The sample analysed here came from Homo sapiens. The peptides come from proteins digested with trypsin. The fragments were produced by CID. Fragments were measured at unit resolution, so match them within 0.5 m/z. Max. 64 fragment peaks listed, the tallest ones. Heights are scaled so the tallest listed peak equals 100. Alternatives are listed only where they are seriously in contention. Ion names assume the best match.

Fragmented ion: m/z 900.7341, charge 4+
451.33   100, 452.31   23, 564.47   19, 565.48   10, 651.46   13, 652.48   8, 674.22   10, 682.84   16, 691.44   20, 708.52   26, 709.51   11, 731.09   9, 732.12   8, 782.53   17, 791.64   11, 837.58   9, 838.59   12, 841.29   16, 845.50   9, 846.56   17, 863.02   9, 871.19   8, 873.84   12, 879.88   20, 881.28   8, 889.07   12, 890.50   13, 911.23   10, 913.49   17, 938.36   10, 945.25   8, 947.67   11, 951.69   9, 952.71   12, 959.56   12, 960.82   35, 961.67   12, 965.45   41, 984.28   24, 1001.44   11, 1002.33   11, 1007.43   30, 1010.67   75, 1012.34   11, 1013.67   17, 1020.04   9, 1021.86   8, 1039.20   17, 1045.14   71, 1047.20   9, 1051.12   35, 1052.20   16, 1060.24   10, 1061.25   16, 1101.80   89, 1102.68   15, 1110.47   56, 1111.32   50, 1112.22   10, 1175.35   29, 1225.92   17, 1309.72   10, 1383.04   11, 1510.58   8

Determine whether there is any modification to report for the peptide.
Yes, the peptide bears a TMTpro tag on K11 and a TMTpro tag on K26.

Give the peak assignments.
{"451.33": "y1", "564.47": "y2", "651.46": "y3", "708.52": "y4", "837.58": "y5", "965.45": "y6", "791.64": "y11²⁺", "890.50": "y13²⁺", "846.56": "b12²⁺", "911.23": "b13²⁺", "960.82": "b14²⁺", "1110.47": "b17²⁺", "947.67": "y6-H2O", "951.69": "b14-H2O²⁺", "691.44": "y4-NH3 or y9²⁺", "452.31": "y1+i", "709.51": "y4+i"}

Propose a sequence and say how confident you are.
MLLADQGQSWK[TMTpro]EEVVTVETWQEGSLK[TMTpro]
Estimated probability: 0.99

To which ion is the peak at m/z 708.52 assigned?
m/z 708.52 is assigned as y4, that is, the last 4 residues (GSLK), charge 1+.

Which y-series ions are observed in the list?
y1, y2, y3, y4, y5, y6, y11 and y13.

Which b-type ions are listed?
b12, b13, b14 and b17.